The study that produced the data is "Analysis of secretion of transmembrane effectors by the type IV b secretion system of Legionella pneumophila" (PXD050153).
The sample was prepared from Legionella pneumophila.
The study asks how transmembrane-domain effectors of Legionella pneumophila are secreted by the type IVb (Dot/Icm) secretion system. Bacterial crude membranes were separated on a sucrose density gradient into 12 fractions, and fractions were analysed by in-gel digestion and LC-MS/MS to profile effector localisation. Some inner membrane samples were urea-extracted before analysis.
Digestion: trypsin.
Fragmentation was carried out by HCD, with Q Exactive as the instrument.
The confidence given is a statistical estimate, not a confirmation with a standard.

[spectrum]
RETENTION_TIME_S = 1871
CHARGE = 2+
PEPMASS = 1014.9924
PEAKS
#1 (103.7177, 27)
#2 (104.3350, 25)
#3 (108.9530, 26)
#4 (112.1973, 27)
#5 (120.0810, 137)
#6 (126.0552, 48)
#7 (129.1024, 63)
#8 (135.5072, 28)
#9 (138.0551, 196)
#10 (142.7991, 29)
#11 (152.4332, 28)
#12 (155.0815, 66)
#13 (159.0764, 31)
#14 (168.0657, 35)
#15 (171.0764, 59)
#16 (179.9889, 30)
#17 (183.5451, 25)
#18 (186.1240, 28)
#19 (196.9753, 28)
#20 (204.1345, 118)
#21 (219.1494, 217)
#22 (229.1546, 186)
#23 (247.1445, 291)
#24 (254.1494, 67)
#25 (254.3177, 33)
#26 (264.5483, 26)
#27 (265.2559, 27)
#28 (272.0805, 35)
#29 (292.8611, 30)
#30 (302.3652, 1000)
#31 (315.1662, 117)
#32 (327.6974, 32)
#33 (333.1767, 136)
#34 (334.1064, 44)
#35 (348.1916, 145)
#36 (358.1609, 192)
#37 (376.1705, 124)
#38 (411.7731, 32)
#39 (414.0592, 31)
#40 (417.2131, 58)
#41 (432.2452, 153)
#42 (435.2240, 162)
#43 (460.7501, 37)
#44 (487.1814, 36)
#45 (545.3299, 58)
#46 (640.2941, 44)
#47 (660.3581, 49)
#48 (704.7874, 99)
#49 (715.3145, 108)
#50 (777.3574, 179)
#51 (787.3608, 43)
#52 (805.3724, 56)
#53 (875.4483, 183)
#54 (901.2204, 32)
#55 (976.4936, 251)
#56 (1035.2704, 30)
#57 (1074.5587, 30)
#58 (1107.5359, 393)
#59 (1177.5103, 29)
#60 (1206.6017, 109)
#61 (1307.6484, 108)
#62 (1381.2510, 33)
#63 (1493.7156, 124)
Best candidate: FVTSTGETVMTSQDIVEGK
Certainty: 99%
Molecular formula: C86H141N21O33S
Precursor error: -0.9 ppm
Matched intensity: 48%
Cleavages seen: 14 of 18
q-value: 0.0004
Order taken from the database: F1-V2, G6-E7, S12-Q13, G18-K19
Peak assignments:
  1107.5359 y10
  247.1445 b2
  976.4936 y9
  219.1494 a2
  875.4483 y8
  435.2240 b4
  432.2452 y4
  348.1916 b3
  120.0810 immonium F
  333.1767 y3
  1493.7156 y14
  204.1345 y2
  315.1662 y3-H2O
  1206.6017 y11
  1307.6484 y12
  129.1024 y1-H2O
  417.2131 b4-H2O
  545.3299 y5
  805.3724 b8-H2O
  660.3581 y6
  159.0764 int TG
  186.1240 y2-H2O